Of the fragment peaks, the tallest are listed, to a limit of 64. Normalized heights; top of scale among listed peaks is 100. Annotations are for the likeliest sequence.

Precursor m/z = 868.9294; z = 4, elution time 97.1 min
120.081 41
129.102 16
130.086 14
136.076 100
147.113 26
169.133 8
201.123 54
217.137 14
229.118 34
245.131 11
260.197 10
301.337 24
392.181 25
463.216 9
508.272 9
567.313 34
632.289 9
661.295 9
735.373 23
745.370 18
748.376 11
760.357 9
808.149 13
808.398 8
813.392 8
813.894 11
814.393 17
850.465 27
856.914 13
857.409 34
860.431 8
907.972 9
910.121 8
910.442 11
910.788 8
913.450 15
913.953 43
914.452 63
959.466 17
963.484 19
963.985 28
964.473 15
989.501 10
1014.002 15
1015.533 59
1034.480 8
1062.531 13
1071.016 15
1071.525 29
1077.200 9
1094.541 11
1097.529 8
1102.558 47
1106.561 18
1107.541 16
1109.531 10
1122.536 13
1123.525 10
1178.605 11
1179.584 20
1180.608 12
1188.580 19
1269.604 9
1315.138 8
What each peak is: 120.081 imm F; 129.102 y1-H2O; 130.086 y1-NH3; 136.076 imm Y; 147.113 y1; 217.137 a2; 245.131 b2; 260.197 y2; 567.313 y15(3+); 632.289 b5; 735.373 y19(3+); 745.370 b6; 850.465 y15(2+); 907.972 y16(2+); 910.121 y23(3+); 959.466 b8; 989.501 y17(2+); 1094.541 a9; 1102.558 y19(2+); 1109.531 b28(3+); 1122.536 b9; 1269.604 b10; 1315.138 y22(2+)
Best candidate: IMYSHLVDYFPEYDGPQRDAQAAREFILK, probability 90%
Formula: C159H234N40O46S; Calculated mass: 3471.6922 Da; Error: -1.1 ppm; Intensity explained: 39%; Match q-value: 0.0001; Protein's organism: Mus musculus; Precursor neutral mass: 3471.688 Da; Order not shown by the fragments: I1-M2, Y3-H5, P11-E12, G15-I27
Probable second peptide in the scan: DLYANTVLSGGTTMYPGIADRMQK (3+), giving 229.118 b2; 392.181 b3; 463.216 b4; 748.376 y6; 1015.533 y9; 1178.605 y10

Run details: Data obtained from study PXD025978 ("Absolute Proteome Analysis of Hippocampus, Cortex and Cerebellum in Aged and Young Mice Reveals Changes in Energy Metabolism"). The sample material stems from Mus musculus. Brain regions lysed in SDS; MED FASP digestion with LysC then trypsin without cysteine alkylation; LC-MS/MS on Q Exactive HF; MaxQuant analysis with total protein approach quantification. Experimental condition: strain: C57BL/10J; extract: SDS lysate, MED FASP LysC and trypsin digest. Protease used: trypsin. The fragmentation method was HCD, and the measurements were made on Q Exactive HF.